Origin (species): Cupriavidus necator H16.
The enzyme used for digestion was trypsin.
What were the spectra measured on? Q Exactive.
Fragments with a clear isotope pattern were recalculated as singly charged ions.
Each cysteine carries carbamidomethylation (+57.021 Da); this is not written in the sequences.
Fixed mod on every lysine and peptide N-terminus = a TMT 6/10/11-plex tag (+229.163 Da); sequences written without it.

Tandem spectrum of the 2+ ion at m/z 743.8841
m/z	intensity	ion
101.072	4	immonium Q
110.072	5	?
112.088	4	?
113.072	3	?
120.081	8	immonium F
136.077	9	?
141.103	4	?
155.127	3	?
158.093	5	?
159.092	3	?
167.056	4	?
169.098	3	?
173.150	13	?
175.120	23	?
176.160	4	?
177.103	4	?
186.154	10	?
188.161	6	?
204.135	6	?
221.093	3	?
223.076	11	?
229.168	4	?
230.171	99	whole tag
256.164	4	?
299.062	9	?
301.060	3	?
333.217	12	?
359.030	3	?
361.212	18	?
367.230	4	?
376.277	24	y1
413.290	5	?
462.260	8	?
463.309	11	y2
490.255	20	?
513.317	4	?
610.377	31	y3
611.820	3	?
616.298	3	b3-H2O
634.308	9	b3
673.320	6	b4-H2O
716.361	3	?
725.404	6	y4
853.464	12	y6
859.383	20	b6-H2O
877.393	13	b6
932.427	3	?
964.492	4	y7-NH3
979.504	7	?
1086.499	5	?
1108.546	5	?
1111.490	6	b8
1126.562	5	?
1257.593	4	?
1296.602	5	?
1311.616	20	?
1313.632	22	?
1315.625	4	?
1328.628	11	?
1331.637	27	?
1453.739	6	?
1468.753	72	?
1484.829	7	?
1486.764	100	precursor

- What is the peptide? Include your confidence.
  M(ox)EQGADFSK
Conf.: 99%

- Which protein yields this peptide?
  ABC-type transporter, periplasmic component: HAAT family (livK2, Q0K7B6), residues 306 to 314.

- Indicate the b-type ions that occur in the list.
  b3, b6 and b8.